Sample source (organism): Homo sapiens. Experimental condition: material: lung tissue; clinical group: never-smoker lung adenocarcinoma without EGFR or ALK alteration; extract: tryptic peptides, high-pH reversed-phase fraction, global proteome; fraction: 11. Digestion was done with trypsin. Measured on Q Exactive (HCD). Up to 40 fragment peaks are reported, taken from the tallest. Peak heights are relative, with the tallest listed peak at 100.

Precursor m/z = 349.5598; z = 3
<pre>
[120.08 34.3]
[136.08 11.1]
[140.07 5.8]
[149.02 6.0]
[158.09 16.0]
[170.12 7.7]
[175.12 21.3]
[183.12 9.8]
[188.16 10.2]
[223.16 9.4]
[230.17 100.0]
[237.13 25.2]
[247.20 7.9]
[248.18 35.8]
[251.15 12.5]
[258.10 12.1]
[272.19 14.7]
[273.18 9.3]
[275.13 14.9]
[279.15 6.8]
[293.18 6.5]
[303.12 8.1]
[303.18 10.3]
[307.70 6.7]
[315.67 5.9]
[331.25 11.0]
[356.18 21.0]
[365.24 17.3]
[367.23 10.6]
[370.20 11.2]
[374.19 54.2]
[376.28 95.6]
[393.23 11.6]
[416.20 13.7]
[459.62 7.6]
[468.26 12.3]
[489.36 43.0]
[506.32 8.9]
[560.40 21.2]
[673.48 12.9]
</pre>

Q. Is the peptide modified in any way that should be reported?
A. Yep: a TMT 6/10/11-plex tag on K7.

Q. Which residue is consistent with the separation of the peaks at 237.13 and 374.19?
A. The distance between the peaks is 137.06, which fits the residue mass of histidine (H), 137.06.

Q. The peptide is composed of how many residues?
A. 7 residues in total.

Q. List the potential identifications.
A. VHHLALK(tmt)
Certainty: 99%

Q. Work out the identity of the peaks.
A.
230.17	tag ion
376.28	y1
374.19	b3
489.36	y2
237.13	b2
560.40	y3
356.18	b3-H2O
272.19	y3-NH3(2+)
673.48	y4

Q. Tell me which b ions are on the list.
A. b2 and b3.

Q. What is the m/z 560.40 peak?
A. m/z 560.40 corresponds to y3, i.e. the last 3 residues (ALK), charge 1+.

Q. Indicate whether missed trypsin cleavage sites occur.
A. None.

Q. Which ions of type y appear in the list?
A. y1, y2, y3 and y4.